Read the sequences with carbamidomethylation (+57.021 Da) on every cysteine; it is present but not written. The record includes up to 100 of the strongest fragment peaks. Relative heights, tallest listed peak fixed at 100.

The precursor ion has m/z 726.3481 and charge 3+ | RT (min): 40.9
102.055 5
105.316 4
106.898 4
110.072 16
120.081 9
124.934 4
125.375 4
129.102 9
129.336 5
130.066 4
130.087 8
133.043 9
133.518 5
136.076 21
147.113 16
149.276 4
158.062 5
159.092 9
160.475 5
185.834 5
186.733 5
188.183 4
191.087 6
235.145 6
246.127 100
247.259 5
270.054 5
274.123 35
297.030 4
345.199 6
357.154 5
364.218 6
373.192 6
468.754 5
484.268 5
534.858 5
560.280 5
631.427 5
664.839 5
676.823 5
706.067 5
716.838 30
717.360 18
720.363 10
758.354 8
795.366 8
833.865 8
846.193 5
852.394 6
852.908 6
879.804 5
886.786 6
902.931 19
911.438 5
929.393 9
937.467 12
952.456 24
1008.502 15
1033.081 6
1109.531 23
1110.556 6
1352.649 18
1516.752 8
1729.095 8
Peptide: CIVTSTYGWTANM(+15.99)ERIMK
Confidence: 70%
Runners-up: CIVTSTYGWTANMERIM(+15.99)K (30%)
Same sequence; the site is what is uncertain.
Assigned peaks (best match): 102.055: E immonium, 129.102: y1-H2O, 130.087: y1-NH3, 133.043: a1, 136.076: Y immonium, 147.113: y1, 159.092: W immonium, 246.127: a2, 274.123: b2, 345.199: a3, 373.192: b3, 676.823: y11++, 758.354: y12++, 852.394: y14++, 902.931: y15++, 937.467: y7, 952.456: y16++, 1008.502: y8, 1109.531: y9, 1352.649: y11

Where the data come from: Organism: Homo sapiens. Tandem mass spectra were obtained by HCD.